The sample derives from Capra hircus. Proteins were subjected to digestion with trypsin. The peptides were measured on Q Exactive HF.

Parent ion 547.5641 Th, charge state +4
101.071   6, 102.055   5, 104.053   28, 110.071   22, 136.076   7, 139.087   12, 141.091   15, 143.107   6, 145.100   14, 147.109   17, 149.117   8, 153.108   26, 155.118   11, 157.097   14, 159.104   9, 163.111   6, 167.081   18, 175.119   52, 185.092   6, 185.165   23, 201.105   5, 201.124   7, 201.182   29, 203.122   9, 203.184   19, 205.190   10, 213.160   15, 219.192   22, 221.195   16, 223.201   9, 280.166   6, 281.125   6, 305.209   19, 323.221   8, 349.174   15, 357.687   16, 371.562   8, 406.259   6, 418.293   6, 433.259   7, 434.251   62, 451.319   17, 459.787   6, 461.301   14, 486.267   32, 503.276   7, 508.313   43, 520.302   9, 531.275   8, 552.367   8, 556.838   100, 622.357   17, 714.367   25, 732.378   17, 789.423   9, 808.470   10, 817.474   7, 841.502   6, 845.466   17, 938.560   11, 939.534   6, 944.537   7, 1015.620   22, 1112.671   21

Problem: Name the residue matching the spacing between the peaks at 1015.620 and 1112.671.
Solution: Between the peaks lies a gap of 97.051, matching proline (P), for which the residue mass is 97.053.

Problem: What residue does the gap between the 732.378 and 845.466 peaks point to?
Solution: Observed difference: 113.088. Matching residue: leucine or isoleucine (L/I). Residue mass: 113.084.

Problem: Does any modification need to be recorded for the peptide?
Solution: Yes. To be listed: an iTRAQ 8-plex tag on the N-terminus and an iTRAQ 8-plex tag on K10.

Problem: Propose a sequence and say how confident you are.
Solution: [iTRAQ8plex]-ENPSLVMPPK[iTRAQ8plex]PVDR (99%)

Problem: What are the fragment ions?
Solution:
102.055 imm. E
104.053 imm. M
157.097 internal PS-CO
167.081 internal PS-H2O
175.119 y1
185.092 internal PS
185.165 internal LV-CO
201.124 internal SL
213.160 internal LV
371.562 y7+++
406.259 a1
434.251 b1
459.787 y5++
486.267 y4
508.313 y6++
520.302 a2
531.275 b2-NH3
556.838 y7++
622.357 y8++
714.367 b4-H2O
732.378 b4
817.474 a5
841.502 internal PK[iTRAQ8plex]PVD
845.466 b5
938.560 internal PPK[iTRAQ8plex]PVD
944.537 b6
1015.620 y6
1112.671 y7

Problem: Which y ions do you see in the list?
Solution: y1, y4, y5, y6, y7 and y8.